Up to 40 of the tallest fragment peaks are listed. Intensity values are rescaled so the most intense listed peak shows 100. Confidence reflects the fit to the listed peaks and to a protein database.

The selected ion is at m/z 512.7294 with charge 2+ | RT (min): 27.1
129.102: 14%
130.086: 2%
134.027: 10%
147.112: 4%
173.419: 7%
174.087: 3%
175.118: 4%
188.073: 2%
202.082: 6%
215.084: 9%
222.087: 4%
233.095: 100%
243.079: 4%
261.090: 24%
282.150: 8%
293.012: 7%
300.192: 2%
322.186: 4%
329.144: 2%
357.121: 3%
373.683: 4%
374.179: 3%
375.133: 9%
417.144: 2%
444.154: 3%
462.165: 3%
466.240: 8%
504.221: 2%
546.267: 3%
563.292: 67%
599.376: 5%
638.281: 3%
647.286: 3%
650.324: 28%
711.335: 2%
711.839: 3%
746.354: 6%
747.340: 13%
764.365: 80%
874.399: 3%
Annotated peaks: y1 175.118, y2 322.186, y4 466.240, y5 563.292, y5 2+ 282.150, y6 650.324, y7 764.365, b2 261.090, b3 375.133, b4 462.165, y5-NH3 546.267, y7-H2O 746.354, y7-NH3 747.340, y7-H2O 2+ 373.683, b2-H2O 243.079, b3-H2O 357.121, b4-H2O 444.154, a1 134.027, a2 233.095, internal NS-CO 174.087, internal NS 202.082, internal SPGS 329.144
Candidates, best first:
* C(cm)VNSPGSFR	very strong, 99%
Modifications: carboxymethylation on C1
Formula: C42H65N13O15S
Theoretical neutral mass: 1023.4444 Da
Precursor error: -0.1 ppm
Backbone bonds with an ion: 6 of 8
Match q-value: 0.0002
Protein match: Fibulin-1 (FBLN1, P23142)
Organism: Homo sapiens
Precursor neutral mass: 1023.444 Da
Order not shown by the fragments: C1-V2, G6-S7

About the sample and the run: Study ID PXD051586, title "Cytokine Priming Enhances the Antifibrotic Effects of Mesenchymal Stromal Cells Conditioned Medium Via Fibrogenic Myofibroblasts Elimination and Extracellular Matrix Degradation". Material from Homo sapiens was analysed. Sample conditions: strain: adipose-derived mesenchymal stromal cells; material: conditioned medium; treatment: none (resting); extract: proteins retained on 3 kDa filter. The digesting enzyme was trypsin. The instrument used was Orbitrap Fusion.